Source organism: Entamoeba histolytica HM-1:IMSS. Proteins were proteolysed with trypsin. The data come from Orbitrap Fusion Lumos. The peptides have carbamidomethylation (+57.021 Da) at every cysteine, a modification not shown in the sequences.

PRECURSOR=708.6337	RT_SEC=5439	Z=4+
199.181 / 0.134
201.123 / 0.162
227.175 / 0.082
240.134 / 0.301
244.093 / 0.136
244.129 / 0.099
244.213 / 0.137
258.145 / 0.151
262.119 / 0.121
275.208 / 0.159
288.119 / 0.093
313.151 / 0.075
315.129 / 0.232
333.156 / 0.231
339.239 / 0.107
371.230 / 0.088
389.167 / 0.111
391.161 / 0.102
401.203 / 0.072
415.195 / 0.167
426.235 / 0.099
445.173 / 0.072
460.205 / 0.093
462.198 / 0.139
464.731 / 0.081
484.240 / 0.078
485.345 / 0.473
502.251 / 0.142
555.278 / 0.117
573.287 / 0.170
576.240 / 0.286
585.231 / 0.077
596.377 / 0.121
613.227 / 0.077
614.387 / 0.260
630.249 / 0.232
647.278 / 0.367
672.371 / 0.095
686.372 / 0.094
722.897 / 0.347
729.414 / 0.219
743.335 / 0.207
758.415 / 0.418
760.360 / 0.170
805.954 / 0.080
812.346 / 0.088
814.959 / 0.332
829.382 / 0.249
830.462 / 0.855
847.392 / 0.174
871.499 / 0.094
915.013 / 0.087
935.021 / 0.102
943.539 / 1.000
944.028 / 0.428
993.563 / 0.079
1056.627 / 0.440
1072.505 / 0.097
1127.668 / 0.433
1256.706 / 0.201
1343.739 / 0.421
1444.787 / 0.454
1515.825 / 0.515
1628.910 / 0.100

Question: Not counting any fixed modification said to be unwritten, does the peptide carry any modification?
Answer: Negative.

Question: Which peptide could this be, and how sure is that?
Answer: NAFNEAISVGSLIATSEALITDEPIKK
Posterior probability: 98%

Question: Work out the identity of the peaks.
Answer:
943.54	y8
830.46	y7
1515.83	y14
485.35	y4
1444.79	y13
1056.63	y9
1127.67	y10
1343.74	y12
758.42	y14^2+
647.28	b6
722.90	y13^2+
814.96	y15^2+
240.13	internal GSL-H2O
576.24	b5
614.39	y5
829.38	b8-H2O
315.13	internal NEA
630.25	b6-NH3
333.16	b3
729.41	y6
743.34	b7-NH3
1256.71	y11
847.39	b8
760.36	b7
201.12	internal IS
275.21	y2
258.15	internal GSL
462.20	internal AFNE
244.09	internal NE
199.18	internal LI-CO
596.38	y5-H2O
262.12	internal FN
389.17	internal ATSE
339.24	internal PIK
391.16	internal FNE
935.02	y18-NH3^2+
1628.91	y15
244.13	internal SVG
1072.51	b11-H2O
672.37	y12^2+
871.50	y16^2+
288.12	internal SEA
371.23	internal AISV
915.01	y17^2+
227.18	internal LI
805.95	y15-H2O^2+
401.20	internal EAIS

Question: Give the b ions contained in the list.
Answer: b3, b5, b6, b7 and b8.

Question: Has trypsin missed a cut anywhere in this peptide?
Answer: No cut occurred after K26, so the count is 1.

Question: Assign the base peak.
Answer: The identity of the m/z 943.539 peak is y8: the last 8 residues (ITDEPIKK), charge 1+.

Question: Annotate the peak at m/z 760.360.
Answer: m/z 760.360 is due to b7, that is, the first 7 residues (NAFNEAI), charge 1+.